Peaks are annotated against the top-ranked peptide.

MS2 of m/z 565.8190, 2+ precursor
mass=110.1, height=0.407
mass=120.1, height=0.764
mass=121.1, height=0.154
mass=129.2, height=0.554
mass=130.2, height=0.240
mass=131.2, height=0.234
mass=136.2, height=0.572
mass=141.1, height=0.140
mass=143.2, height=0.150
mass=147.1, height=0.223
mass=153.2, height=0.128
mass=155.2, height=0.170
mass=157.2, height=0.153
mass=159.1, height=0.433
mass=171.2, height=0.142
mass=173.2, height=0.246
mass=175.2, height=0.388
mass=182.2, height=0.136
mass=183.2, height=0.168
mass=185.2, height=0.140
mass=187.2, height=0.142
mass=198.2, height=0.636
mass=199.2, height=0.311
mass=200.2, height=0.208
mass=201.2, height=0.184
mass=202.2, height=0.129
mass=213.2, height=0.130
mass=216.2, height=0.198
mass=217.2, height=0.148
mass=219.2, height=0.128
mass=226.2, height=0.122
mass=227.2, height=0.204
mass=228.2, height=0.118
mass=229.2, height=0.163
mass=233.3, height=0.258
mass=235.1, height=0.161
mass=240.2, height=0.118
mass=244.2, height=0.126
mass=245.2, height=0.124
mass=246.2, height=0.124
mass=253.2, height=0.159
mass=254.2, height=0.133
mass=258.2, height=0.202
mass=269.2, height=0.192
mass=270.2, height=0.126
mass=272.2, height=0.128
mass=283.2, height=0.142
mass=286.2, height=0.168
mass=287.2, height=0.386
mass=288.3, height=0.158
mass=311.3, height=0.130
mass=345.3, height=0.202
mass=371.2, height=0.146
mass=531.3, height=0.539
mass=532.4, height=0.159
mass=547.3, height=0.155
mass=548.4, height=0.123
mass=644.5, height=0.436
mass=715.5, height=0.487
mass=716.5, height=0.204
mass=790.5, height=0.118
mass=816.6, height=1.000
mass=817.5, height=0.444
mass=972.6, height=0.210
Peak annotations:
mz,ion
175.2,y1 +R
246.2,y2 +A
345.3,y3 +V
531.3,y4 +W
644.5,y5 +I
715.5,y6 +A
816.6,y7 +T
972.6,y9 +GV
216.2,b3 +ASG
157.2,y1-18
229.2,y2-17
141.1,b2-18
198.2,b3-18
287.2,a4
532.4,y4 isotope
716.5,y6 isotope
817.5,y7 isotope
Peptide matches:
1. ASGVTAIWVAR | 0.99
PTMs: none
Elemental formula: C51H83N15O14
Calculated mass: 1129.6244 Da
Mass error: -0.8 ppm
Share of listed intensity explained: 38%
Species: Apis mellifera
Neutral mass: 1129.623 Da
Order taken from the database: A1-S2

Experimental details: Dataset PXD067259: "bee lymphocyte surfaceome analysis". Origin (species): Apis mellifera. Sample conditions: material: hemocytes; extract: cell-surface tryptic shaving peptides. The digest was prepared with trypsin. Note that the data were acquired on Orbitrap Exploris 240 with HCD fragmentation. The fragment scans are low resolution (about ±0.5 m/z).